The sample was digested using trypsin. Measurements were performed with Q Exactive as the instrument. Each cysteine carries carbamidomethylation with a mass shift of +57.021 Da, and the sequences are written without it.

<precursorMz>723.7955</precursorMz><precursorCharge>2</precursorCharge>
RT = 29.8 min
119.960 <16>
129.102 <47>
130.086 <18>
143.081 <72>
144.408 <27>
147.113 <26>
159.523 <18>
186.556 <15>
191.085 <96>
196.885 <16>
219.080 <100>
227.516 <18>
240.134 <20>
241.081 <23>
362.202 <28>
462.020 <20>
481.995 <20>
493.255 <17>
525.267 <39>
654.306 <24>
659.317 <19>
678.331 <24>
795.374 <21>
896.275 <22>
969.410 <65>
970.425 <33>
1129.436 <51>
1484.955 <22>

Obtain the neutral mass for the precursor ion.
It is 1445.576 Da, since (m/z − 1.00728) × 2 gives that value.

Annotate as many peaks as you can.
129.102 → y1-H2O
130.086 → y1-NH3
147.113 → y1
191.085 → a2
219.080 → b2
362.202 → y3
525.267 → y4
654.306 → y5
969.410 → y8
1129.436 → y9

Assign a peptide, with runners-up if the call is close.
SMVCGEEEYSQK
Estimated probability: 99%